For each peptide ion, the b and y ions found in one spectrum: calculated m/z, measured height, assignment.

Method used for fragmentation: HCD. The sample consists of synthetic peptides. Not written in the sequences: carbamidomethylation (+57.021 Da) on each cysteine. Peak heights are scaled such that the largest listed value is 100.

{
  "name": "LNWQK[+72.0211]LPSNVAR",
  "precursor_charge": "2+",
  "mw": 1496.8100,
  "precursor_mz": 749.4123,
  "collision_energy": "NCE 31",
  "mass_to_charge": [175.119, 228.134, 246.156, 322.180, 345.224, 414.214, 459.267, 478.780, 542.272, 542.809, 546.299, 577.304, 635.849, 643.352, 662.356, 742.388, 756.436, 855.472, 956.552, 1084.611, 1252.668, 1270.690, 1384.733],
  "height": [13, 24, 8, 2, 3, 10, 2, 1, 4, 2, 5, 2, 2, 100, 1, 7, 43, 1, 49, 23, 1, 7, 1],
  "annotation": ["y1", "b2", "y2", "y6++", "y3", "b3", "y4", "y8++", "b4", "y9++", "y5", "b9++", "y10++", "y6", "b11++", "b5", "y7", "b6", "y8", "y9", "b10", "y10", "y11"]
}

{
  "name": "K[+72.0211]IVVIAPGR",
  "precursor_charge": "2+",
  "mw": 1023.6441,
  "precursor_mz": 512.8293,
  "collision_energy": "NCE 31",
  "mass_to_charge": [175.119, 232.140, 257.161, 306.695, 313.218, 314.207, 329.193, 356.229, 400.230, 413.276, 513.314, 612.383, 625.428, 696.465, 711.451, 824.535],
  "height": [13, 1, 2, 3, 2, 24, 7, 1, 18, 14, 100, 36, 1, 1, 57, 9],
  "annotation": ["y1", "y2", "y5++", "y6++", "b5++", "b2", "y3", "y7++", "y4", "b3", "y5", "y6", "b5", "b6", "y7", "y8"]
}

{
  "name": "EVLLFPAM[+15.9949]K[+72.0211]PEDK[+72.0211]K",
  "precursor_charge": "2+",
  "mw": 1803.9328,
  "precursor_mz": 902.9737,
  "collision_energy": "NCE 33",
  "mass_to_charge": [147.113, 229.118, 342.202, 347.229, 455.286, 462.256, 518.255, 602.300, 602.355, 675.834, 688.351, 888.467, 1035.503, 1106.540, 1203.593, 1350.661, 1463.745],
  "height": [10, 60, 76, 18, 18, 7, 2, 26, 3, 14, 60, 17, 6, 8, 100, 23, 5],
  "annotation": ["y1", "b2", "b3", "y2", "b4", "y3", "y7++", "y9++", "b5", "y10++", "y5", "y6", "y7", "y8", "y9", "y10", "y11"]
}